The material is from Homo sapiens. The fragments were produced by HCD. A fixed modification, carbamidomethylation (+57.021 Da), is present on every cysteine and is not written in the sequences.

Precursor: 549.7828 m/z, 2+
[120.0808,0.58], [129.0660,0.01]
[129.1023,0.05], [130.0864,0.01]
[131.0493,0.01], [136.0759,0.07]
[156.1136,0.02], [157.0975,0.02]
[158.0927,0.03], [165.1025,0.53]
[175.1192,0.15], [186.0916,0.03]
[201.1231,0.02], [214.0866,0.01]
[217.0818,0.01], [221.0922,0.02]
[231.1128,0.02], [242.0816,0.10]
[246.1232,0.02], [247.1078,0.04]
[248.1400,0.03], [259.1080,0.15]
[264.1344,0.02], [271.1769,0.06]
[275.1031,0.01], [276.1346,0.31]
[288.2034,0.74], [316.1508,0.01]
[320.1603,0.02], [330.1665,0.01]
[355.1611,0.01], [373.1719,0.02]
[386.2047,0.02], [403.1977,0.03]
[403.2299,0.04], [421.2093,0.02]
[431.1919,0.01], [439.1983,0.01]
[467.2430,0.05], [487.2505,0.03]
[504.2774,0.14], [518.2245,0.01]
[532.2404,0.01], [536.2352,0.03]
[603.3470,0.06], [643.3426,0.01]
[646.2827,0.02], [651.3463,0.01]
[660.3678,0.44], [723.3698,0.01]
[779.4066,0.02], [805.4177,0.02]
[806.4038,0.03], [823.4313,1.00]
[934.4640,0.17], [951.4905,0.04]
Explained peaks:
- immonium F, 120.0808
- internal-GV-CO, 129.1023
- immonium Y, 136.0759
- internal-GV, 157.0975
- y1-NH3, 158.0927
- y1, 175.1192
- internal-VT, 201.1231
- internal-TD, 217.0818
- internal-YG, 221.0922
- a2, 248.1400
- b2-NH3, 259.1080
- y2-NH3, 271.1769
- b2, 276.1346
- y2, 288.2034
- internal-VTD, 316.1508
- internal-YGV, 320.1603
- internal-TDL, 330.1665
- internal-GVTD, 373.1719
- y3-NH3, 386.2047
- y3, 403.2299
- internal-YGVT, 421.2093
- b3, 439.1983
- y8-H2O^2, 467.2430
- y4-NH3, 487.2505
- y4, 504.2774
- y5, 603.3470
- y6-NH3, 643.3426
- y6, 660.3678
- y7-H2O, 805.4177
- y7-NH3, 806.4038
- y7, 823.4313
- y8-NH3, 934.4640
- y8, 951.4905
Likeliest peptide: FQYGVTDLR
Match probability: 99%
Alternatives: none
Formula: C50H75N13O15
Precursor error: +0.4 ppm
Share of listed intensity explained: 81%
Bond coverage: 8 of 8
From protein: Myosin-binding protein C, cardiac-type (MYBPC3, Q14896)
Protein positions: 338-346
Neutral mass: 1097.551 Da